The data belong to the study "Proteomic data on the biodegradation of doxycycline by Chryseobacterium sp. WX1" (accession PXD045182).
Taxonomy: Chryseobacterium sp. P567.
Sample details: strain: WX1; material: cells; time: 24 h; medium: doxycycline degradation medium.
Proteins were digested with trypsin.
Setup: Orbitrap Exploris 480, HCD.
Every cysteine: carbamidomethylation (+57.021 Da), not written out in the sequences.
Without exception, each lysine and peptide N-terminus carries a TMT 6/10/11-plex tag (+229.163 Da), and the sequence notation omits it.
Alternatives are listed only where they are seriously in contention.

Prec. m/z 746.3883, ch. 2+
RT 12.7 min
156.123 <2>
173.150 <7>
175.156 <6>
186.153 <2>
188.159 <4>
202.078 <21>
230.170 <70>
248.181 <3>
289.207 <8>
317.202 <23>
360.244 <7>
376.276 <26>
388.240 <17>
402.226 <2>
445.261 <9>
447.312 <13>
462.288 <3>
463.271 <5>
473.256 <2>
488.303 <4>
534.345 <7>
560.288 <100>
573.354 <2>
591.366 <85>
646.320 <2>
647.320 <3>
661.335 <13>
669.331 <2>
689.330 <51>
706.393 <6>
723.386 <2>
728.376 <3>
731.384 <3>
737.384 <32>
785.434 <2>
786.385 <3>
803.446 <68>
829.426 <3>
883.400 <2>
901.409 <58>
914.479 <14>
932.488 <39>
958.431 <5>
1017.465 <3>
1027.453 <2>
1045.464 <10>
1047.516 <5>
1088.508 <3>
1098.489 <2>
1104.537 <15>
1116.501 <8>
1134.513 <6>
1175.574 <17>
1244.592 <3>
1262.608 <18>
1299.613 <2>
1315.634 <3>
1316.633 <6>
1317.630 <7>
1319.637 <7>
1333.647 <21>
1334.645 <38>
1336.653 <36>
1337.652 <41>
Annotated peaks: 376.276 -> y1, 447.312 -> y2, 534.345 -> y3, 591.366 -> y4, 706.393 -> y5, 803.446 -> y6, 402.226 -> y6(2+), 932.488 -> y7, 1047.516 -> y8, 1104.537 -> y9, 1175.574 -> y10, 317.202 -> b1, 388.240 -> b2, 445.261 -> b3, 560.288 -> b4, 689.330 -> b5, 786.385 -> b6, 901.409 -> b7, 958.431 -> b8, 1045.464 -> b9, 1116.501 -> b10, 573.354 -> y4-H2O, 785.434 -> y6-H2O, 914.479 -> y7-H2O, 883.400 -> b7-H2O, 1027.453 -> b9-H2O, 1098.489 -> b10-H2O, 289.207 -> a1, 360.244 -> a2, 661.335 -> a5, 1017.465 -> a9, 1088.508 -> a10, 737.384 -> parent-H2O(2+), 230.170 -> tag ion
Putative peptide: SAGDEPDGSAK (near certain)
Mods: only the fixed ones
Calculated monoisotopic mass: 1490.7618 Da
Matched intensity: 73%
Bond coverage: 10 of 10
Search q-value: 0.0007
Precursor neutral mass: 1490.762 Da
Residues whose order the peaks leave open: none